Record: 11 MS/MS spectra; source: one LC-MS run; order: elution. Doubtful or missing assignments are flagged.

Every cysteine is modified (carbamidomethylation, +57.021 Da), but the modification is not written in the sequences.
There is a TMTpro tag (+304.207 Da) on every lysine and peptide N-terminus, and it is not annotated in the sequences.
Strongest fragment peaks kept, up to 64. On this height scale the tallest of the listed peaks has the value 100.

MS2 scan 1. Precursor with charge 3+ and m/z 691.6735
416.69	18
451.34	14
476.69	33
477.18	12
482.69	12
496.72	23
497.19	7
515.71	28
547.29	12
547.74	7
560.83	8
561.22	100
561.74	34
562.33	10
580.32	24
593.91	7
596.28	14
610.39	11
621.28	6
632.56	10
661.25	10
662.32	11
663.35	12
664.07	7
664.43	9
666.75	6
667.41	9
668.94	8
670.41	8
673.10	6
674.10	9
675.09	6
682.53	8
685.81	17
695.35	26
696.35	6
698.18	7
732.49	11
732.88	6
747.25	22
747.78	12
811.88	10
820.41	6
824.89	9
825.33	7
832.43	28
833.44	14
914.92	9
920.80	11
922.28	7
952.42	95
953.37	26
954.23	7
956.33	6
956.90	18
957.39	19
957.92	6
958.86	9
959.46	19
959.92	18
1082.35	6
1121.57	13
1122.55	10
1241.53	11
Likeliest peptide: GSFVHCEPCDEK, probability 99%
Matched intensity: 53%
Bond coverage: 6 of 11
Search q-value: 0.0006
From protein: Insulin-like growth factor-binding protein 5 (IGFBP5, F6YKJ0)
Stretches of unproven order: G1-F3, V4-H5, P8-D10
Ion assignments:
416.69  b5^2
451.34  y1
476.69  y5^2
496.72  b6^2
561.22  b7^2
580.32  y2
596.28  b3
621.28  y7^2
667.41  a4
685.81  p-H2O^3
695.35  y3 or b4
747.25  b10^2
811.88  b11^2
832.43  b5
833.44  b5 isotope
952.42  y5
953.37  y5 isotope
1121.57  b7
1122.55  b7 isotope
1241.53  y7

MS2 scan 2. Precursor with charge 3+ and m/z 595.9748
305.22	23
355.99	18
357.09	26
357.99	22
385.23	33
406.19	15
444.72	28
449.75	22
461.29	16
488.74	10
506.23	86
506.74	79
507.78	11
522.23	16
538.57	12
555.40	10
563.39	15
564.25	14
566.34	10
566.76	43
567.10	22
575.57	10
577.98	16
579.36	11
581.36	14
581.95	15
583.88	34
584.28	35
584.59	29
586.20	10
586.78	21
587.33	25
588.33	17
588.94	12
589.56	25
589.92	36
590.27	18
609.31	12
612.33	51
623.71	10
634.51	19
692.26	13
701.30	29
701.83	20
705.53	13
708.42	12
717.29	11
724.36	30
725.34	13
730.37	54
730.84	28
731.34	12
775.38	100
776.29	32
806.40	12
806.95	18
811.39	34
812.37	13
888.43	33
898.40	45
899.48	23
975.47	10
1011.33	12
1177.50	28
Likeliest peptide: SGYYLSSN[+0.9840]SHPLR, probability 99%
Matched intensity: 49%
Bond coverage: 9 of 12
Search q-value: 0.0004
Stretches of unproven order: S1-Y3, P11-L12
Ion assignments:
305.22  y5^2
385.23  y3
406.19  y7^2
449.75  y8^2
488.74  b6^2
506.23  y9^2
522.23  y4
584.28  a3
589.56  b8^2
590.27  p-H2O^3
609.31  y5
612.33  b3
692.26  b10-H2O^2
701.30  b10^2
724.36  y6
725.34  y6 isotope
775.38  b4
776.29  b4 isotope
806.40  b12^2
811.39  y7
812.37  y7 isotope
888.43  b5
898.40  y8
899.48  y8 isotope
975.47  b6
1177.50  b8

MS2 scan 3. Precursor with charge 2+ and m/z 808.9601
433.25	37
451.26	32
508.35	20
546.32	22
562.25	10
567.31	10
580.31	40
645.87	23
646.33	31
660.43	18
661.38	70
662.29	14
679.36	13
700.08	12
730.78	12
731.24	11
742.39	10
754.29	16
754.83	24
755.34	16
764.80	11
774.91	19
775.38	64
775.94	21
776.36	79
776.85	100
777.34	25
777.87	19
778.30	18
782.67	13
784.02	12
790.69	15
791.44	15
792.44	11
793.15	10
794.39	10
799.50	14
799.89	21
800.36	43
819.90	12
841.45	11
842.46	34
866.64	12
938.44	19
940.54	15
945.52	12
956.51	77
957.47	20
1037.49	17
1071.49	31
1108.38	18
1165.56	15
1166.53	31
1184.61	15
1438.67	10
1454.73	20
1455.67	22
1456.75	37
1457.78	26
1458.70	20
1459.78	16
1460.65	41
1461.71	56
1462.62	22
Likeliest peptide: QIN[+0.9840]NYVEK, probability 55% or QINN[+0.9840]YVEK, probability 45%
Positional isomers that this scan does not fully resolve.
Ion assignments under the best match:
433.25  b1
451.26  y1
546.32  b2
580.31  y2
661.38  b3
662.29  b3 isotope
679.36  y3
775.38  b4
799.89  p-H2O^2
842.46  y4
938.44  b5
956.51  y5
957.47  y5 isotope
1037.49  b6
1071.49  y6
1166.53  b7
1184.61  y7

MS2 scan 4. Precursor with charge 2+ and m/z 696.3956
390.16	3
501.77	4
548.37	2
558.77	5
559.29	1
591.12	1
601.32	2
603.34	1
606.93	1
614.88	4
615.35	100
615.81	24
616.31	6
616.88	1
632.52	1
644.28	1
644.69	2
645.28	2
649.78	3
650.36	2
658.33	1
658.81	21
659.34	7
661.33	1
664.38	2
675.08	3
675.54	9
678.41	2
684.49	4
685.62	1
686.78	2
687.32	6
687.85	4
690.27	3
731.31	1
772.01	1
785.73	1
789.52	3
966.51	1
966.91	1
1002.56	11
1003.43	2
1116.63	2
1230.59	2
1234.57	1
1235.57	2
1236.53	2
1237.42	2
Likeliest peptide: TAALQNVNISG, probability 90%
Matched intensity: 10%
Bond coverage: 2 of 10
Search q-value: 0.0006
Stretches of unproven order: T1-Q5, N6-V7, N8-G11
Ion assignments:
390.16  y4
687.32  p-H2O^2
789.52  b5
1002.56  b7
1003.43  b7 isotope

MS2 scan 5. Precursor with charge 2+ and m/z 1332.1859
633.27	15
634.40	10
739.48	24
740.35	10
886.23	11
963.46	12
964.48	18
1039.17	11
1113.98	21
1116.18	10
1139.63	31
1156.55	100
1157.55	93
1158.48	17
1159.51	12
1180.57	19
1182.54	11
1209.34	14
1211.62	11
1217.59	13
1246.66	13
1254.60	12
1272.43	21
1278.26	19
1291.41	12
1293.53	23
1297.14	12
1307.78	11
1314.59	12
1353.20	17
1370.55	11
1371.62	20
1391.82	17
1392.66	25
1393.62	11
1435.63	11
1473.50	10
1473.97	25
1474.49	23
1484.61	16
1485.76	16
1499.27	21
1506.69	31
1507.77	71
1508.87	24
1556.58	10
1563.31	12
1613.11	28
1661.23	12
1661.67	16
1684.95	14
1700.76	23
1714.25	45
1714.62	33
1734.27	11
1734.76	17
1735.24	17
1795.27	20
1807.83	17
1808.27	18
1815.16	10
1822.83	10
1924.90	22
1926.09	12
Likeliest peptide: Q[+0.9840]TVTGGDSEIVDGFNVCQK, probability 50% or QTVTGGDSEIVDGFN[+0.9840]VCQK, probability 20% or other, probability 30%
Positional isomers that this scan does not fully resolve.
Ion assignments under the best match:
739.48  y3
740.35  y3 isotope
964.48  b7
1139.63  y7-NH3
1156.55  y7
1180.57  b9
1254.60  y8-NH3
1293.53  b10
1370.55  y9
1392.66  b11
1393.62  b11 isotope
1507.77  b12
1508.87  b12 isotope
1807.83  b15-H2O
1924.90  b16
1926.09  b16 isotope

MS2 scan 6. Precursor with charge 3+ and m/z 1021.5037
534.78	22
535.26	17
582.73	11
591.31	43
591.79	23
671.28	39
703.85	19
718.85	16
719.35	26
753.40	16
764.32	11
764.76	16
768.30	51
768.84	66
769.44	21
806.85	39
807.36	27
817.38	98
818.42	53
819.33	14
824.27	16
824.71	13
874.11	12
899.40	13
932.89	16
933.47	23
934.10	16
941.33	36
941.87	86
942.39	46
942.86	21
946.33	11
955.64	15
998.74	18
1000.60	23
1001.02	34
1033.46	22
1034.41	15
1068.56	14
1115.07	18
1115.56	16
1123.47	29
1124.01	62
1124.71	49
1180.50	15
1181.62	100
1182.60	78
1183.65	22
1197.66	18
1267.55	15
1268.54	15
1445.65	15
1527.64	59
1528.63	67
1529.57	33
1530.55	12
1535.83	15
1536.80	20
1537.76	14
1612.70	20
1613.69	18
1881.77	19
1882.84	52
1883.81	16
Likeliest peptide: NHN[+0.9840]GLLNLPQEPYSFSEPAQQAM[+15.9949]R, probability 75% or N[+0.9840]HNGLLNLPQEPYSFSEPAQQAM[+15.9949]R, probability 5% or other, probability 20%
Positional isomers that this scan does not fully resolve.
Ion assignments under the best match:
534.78  b7^2
591.31  b8^2
671.28  b3
703.85  b10^2
764.76  y13^2
768.84  b11^2
817.38  y7
818.42  y7 isotope
941.33  y16^2
942.39  b14^2
946.33  y8
1033.46  y9
1034.41  y9 isotope
1068.56  b7
1124.01  b17^2
1180.50  y10
1181.62  b8
1182.60  b8 isotope
1267.55  y11
1268.54  y11 isotope
1527.64  y13
1528.63  y13 isotope
1535.83  b11
1881.77  y16
1882.84  b14
1883.81  b14 isotope

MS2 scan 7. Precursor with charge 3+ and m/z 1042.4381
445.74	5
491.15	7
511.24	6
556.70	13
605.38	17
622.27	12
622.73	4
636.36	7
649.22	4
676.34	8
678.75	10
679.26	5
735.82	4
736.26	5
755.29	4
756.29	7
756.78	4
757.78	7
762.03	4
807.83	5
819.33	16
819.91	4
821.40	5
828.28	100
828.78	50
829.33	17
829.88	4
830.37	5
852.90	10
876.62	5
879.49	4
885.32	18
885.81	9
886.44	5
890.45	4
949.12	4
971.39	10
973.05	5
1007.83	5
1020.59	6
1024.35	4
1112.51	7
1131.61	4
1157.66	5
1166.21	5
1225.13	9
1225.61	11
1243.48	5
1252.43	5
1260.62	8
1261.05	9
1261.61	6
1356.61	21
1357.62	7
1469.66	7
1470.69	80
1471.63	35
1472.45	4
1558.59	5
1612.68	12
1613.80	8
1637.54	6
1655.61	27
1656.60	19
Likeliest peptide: PAYGQCMMLNPPNYCEMDGQCER, probability 90%
Matched intensity: 57%
Bond coverage: 10 of 22
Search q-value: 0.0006
From protein: WAP four-disulfide core domain protein 5 (SLPI, A0A5F7ZQ54)
Stretches of unproven order: P1-Y3, G4-Q5, C6-M7, P12-Y14, E16-D18, G19-R23
Ion assignments:
556.70  b7^2
622.27  b8^2
636.36  b3
649.22  y5
678.75  b9^2
819.33  y13-H2O^2
821.40  b5
828.28  y13^2
885.32  y14^2
971.39  b14^2
1024.35  y8
1112.51  b7
1225.61  b8-H2O
1243.48  b8
1356.61  b9
1357.62  b9 isotope
1470.69  b10
1471.63  b10 isotope
1558.59  y12
1655.61  y13
1656.60  y13 isotope

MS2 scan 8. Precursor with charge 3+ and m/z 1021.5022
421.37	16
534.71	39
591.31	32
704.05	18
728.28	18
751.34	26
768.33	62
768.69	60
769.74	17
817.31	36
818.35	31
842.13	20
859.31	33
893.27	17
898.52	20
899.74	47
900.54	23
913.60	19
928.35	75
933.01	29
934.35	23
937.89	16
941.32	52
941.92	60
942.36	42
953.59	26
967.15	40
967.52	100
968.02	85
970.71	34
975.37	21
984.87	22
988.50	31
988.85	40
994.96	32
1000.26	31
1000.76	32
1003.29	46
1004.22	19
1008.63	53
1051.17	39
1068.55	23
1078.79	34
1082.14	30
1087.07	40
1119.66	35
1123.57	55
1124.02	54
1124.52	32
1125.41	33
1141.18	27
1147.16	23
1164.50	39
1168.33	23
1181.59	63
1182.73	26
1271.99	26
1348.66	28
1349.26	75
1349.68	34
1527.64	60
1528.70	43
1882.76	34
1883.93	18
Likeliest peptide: NHN[+0.9840]GLLNLPQEPYSFSEPAQQAM[+15.9949]R, probability 75% or N[+0.9840]HNGLLNLPQEPYSFSEPAQQAM[+15.9949]R, probability 5% or NHNGLLN[+0.9840]LPQEPYSFSEPAQQAM[+15.9949]R, probability 5%
Positional isomers that this scan does not fully resolve.
Ion assignments under the best match:
421.37  b5^2
534.71  b7^2
591.31  b8^2
704.05  b10^2
728.28  b4
768.33  b11^2
817.31  y7
893.27  y15^2
898.52  b13^2
941.32  y16^2
1068.55  b7
1123.57  b17^2
1168.33  y20^2
1181.59  b8
1182.73  b8 isotope
1271.99  b20^2
1527.64  y13
1528.70  y13 isotope
1882.76  b14
1883.93  b14 isotope

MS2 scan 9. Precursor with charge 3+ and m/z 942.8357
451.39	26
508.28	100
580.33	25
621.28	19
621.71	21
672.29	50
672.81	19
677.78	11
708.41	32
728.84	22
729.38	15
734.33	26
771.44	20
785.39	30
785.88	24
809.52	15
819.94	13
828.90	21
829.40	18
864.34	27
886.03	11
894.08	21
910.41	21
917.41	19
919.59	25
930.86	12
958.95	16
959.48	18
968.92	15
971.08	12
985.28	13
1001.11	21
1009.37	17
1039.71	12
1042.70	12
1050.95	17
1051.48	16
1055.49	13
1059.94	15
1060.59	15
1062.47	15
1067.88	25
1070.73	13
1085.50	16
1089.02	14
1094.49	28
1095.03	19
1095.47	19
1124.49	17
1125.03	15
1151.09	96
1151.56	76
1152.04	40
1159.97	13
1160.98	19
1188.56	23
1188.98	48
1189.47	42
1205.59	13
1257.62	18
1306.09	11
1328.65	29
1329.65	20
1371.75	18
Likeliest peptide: MVN[+0.9840]GQEELHIISMETTSIGK, probability 95%
Matched intensity: 42%
Bond coverage: 12 of 19
Stretches of unproven order: M1-N3, G4-H9
Ion assignments:
451.39  y1
508.28  y2
621.28  y3
672.29  b9^2
708.41  y4
728.84  b10^2
785.39  b11^2
809.52  y5
828.90  b12^2
910.41  y6
958.95  b14^2
1009.37  b15^2
1039.71  y7
1059.94  b16^2
1089.02  y17^2
1151.09  b18-H2O^2
1159.97  b18^2
1188.98  b19^2
1189.47  b8-NH3
1257.62  y9

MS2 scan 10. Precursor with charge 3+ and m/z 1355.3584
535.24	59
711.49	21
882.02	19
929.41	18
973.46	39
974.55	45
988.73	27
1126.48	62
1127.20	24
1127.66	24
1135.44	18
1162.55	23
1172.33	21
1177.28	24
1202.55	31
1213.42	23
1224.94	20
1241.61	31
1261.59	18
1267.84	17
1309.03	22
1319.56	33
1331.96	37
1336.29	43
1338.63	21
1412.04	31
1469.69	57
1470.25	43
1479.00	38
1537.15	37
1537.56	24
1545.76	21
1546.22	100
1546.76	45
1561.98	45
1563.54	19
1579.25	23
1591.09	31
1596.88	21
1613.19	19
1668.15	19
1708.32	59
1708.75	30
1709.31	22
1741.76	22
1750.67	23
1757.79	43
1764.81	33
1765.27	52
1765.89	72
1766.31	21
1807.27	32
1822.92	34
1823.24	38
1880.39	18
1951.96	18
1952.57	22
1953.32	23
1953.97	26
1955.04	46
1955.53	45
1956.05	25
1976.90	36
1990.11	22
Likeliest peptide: DDNPN[+0.9840]LPPLVRPEVDVMCTAFHDNEATFLK, probability 45% or DDN[+0.9840]PNLPPLVRPEVDVMCTAFHDNEATFLK, probability 35% or DDNPNLPPLVRPEVDVMCTAFHDNEATFLK at M+1, probability 10% or other, probability 10%
Ion assignments under the best match:
535.24  b2
711.49  y3
882.02  b13^2
929.41  y13^2
974.55  b6
1126.48  y7
1177.28  y28^3
1241.61  y8
1261.59  b20-NH3^2 or b20-H2O^2
1412.04  b22^2
1469.69  b23^2
1546.22  y24^2
1591.09  b25^2
1596.88  y11
1708.32  y27^2
1741.76  b28-H2O^2
1750.67  b28^2
1765.89  y28^2
1807.27  b29^2
1823.24  y29^2
1976.90  b15

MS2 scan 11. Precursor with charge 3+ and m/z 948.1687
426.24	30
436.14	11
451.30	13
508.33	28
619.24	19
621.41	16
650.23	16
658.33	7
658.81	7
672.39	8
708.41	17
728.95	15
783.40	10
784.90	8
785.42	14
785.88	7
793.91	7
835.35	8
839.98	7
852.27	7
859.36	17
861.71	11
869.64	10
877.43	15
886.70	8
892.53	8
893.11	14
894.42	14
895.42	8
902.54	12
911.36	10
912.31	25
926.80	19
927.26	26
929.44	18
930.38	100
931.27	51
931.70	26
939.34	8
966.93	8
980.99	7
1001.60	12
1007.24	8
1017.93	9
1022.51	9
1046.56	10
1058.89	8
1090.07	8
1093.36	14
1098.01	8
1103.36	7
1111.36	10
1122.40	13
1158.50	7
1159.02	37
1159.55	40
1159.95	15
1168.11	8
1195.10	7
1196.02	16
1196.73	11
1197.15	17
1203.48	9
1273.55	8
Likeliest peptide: MVN[+0.9840]GQEELHIISM[+15.9949]ETTSIGK, probability 95%
Matched intensity: 31%
Bond coverage: 14 of 19
Stretches of unproven order: V2-N3, G4-Q5, L8-H9, S12-M13
Ion assignments:
436.14  b1
451.30  y1
508.33  y2
621.41  y3
650.23  b3
672.39  b9^2
708.41  y4
728.95  b10^2
785.42  b11^2
835.35  b5
892.53  y6-H2O
902.54  b13^2
966.93  b14^2
1017.93  b15^2
1022.51  y7-NH3
1058.89  b16-H2O^2
1093.36  b7
1111.36  b17^2
1159.02  b18-H2O^2
1168.11  b18^2
1195.10  y19-H2O^2
1196.73  b19^2
1273.55  y9

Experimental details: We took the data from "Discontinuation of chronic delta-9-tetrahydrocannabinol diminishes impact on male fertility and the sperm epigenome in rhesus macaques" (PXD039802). The sample originates from Macaca mulatta. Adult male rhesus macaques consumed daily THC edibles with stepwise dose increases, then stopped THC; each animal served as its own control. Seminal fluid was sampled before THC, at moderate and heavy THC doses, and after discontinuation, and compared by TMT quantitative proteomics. Recorded for this sample: run type: fraction series; material: seminal fluid; mixed conditions: pre-THC, moderate THC, heavy THC and post-discontinuation samples plus pooled reference. The protease here was trypsin. Mass spectrometer: Orbitrap Fusion. Expect fragment mass errors of up to 0.5 m/z.